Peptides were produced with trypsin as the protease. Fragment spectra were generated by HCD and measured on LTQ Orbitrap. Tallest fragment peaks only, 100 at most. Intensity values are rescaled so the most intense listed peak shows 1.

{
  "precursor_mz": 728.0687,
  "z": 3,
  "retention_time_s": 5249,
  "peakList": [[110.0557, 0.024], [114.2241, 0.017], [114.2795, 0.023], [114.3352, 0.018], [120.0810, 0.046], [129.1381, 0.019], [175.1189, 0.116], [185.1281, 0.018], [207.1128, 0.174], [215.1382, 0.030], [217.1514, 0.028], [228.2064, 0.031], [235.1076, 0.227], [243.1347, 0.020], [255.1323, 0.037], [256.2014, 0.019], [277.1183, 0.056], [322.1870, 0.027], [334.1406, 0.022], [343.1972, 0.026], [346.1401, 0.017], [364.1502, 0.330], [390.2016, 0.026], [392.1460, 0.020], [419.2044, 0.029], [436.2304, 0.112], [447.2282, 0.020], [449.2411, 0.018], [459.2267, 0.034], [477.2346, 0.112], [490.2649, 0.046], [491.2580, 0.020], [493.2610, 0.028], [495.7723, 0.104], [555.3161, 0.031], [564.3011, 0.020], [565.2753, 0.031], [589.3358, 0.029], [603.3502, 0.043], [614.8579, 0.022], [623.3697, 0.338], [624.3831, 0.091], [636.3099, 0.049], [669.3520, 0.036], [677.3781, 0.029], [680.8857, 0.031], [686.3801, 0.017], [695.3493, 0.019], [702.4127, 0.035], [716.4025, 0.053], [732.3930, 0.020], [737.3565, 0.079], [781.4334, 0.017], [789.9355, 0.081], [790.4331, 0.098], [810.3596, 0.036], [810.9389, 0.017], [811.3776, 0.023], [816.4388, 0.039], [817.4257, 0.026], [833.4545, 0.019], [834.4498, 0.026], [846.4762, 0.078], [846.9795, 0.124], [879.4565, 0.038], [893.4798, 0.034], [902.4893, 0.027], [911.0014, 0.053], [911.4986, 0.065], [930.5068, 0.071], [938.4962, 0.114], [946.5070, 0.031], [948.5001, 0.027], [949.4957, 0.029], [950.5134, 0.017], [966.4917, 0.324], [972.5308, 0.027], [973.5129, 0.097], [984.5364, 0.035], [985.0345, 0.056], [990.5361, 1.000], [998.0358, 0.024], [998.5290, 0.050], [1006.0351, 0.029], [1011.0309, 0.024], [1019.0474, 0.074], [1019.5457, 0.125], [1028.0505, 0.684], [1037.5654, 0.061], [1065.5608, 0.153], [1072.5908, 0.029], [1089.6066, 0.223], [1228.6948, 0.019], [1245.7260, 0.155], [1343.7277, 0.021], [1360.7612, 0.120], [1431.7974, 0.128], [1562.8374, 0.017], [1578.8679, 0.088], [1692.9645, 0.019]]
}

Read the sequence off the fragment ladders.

The neutral mass of the precursor (m/z 728.0687, 3+) is 2181.184 Da.

For the y series, read from the C-terminus and start from water plus a proton (19.018):
y1 175.1189: +156.1011 = R
y2 322.1870: +147.0681 = F
y3 436.2304: +114.0434 = N
y4 565.2753: +129.0449 = E
y5 636.3099: +71.0346 = A
y6 737.3565: +101.0466 = T
y7 893.4798: +156.1233 = K(+28.03)
y8 990.5361: +97.0563 = P
y9 1089.6066: +99.0705 = V
y10 1245.7260: +156.1194 = K(+28.03)
y11 1360.7612: +115.0352 = D
y12 1431.7974: +71.0362 = A
y13 1578.8679: +147.0705 = F
From the last y ion to the intact peptide (MH+): 603.32 = a stretch of undetermined residues

Putting the steps together: [603.32 Da]FADK(me2)VPK(me2)TAENFR. This is not a full sequence.

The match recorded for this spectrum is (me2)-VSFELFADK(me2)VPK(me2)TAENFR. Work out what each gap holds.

(me2)-VSFEL weighs 603.327, for the gap of 603.32.
Whole peptide: calculated 2181.183 Da, measured 2181.184.

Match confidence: 0.90
Ion assignments:
120.0810 → imm(F)
175.1189 → y1+
207.1128 → int(SF-CO)
215.1382 → b2+
228.2064 → int(K(me2)V-CO)
235.1076 → int(SF)
243.1347 → int(EL)
256.2014 → int(K(me2)V)
277.1183 → int(FE)
322.1870 → y2+
334.1406 → int(FAD)
343.1972 → int(ADK(me2))
346.1401 → int(SFE-H2O)
364.1502 → int(SFE)
390.2016 → int(FEL)
419.2044 → y3-NH3+
436.2304 → y3+
477.2346 → int(SFEL)
490.2649 → int(FADK(me2))
495.7723 → y8++
555.3161 → int(PK(me2)TAE)
565.2753 → y4+
614.8579 → y10-NH3++
623.3697 → y10++
636.3099 → y5+
680.8857 → y11++
716.4025 → y12++
737.3565 → y6+
789.9355 → y13++
790.4331 → y13++ M+1
846.4762 → y14++
846.9795 → y14++ M+1
893.4798 → y7+
902.4893 → y15-NH3++
911.0014 → y15++
911.4986 → y15++ M+1
972.5308 → y8-H2O+
973.5129 → y8-NH3+
984.5364 → y16++
985.0345 → y16++ M+1
990.5361 → y8+
1019.0474 → y17-H2O++
1019.5457 → y17-NH3++
1028.0505 → y17++
1072.5908 → y9-NH3+
1089.6066 → y9+
1228.6948 → y10-NH3+
1245.7260 → y10+
1343.7277 → y11-NH3+
1360.7612 → y11+
1431.7974 → y12+
1578.8679 → y13+